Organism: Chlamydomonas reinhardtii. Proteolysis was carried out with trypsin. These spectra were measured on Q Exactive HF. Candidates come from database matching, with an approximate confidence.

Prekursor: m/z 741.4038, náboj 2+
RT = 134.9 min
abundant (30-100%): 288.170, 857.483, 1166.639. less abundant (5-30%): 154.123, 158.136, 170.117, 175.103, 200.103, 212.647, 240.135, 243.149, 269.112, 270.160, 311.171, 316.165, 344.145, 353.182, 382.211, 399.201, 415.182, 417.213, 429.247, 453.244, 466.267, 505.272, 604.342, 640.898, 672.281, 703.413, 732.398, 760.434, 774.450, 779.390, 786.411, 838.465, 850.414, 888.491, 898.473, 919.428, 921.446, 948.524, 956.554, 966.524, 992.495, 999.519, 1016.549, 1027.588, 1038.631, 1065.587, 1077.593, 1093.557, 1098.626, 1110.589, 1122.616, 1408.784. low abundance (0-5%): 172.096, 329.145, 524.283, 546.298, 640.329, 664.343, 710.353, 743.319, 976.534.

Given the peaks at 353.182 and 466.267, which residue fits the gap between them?
That is a gap of 113.085, so it matches leucine or isoleucine (L/I) (residue mass 113.084).

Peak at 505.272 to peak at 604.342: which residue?
The residue matching the gap of 99.070 is valine (V), residue mass 99.068.

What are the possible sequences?
(-17.03)-QLQLQNAVVAASTR (confidence 99%)

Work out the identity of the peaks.
b3 = 353.18; y4-NH3 = 417.21; b4 = 466.27; y5 = 505.27; y6 = 604.34; y7 = 703.41; p-H2O++ = 732.40; y8 = 774.45; y9 = 888.49; y10-NH3 = 999.52; y10 = 1016.55

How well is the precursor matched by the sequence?
The m/z calculates to 741.4072, so the error is -4.5 ppm.